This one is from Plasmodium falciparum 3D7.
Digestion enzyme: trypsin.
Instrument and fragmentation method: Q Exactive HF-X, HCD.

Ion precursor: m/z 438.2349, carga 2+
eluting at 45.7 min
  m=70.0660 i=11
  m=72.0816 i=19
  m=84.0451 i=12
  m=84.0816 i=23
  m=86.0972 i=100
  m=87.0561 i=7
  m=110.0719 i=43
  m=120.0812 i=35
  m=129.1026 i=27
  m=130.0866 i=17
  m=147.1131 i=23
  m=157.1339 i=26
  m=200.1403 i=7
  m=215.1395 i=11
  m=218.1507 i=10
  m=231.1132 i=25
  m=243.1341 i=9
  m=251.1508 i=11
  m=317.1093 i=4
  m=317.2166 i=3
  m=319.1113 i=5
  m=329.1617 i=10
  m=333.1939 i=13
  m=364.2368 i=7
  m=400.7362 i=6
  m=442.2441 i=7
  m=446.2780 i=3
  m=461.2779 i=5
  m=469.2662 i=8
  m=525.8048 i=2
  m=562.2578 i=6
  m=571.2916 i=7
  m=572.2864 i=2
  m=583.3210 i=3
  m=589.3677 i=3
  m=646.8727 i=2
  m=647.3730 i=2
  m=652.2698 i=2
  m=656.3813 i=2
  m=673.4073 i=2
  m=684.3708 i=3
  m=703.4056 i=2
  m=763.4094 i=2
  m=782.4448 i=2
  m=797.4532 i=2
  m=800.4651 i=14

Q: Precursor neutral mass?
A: The calculation (m/z − 1.00728) × 2 returns 874.455 Da.

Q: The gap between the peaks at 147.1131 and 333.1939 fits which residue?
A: Difference 186.0808, in line with tryptophan (W) (residue mass 186.0793).

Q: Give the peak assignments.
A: 147.1131 = y(1) +K, 333.1939 = y(2) +W, 446.2780 = y(3) +I, 673.4073 = y(5) +NL, 317.1093 = b(3) +SDN, 129.1026 = y(1)-18, 130.0866 = y(1)-17, 656.3813 = y(5)-17, 84.0816 = imm K-17, 86.0972 = imm L/I, 87.0561 = imm N

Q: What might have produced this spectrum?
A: SDNLIWK
Chance of being right: 95%

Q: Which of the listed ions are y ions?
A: y1, y2, y3 and y5.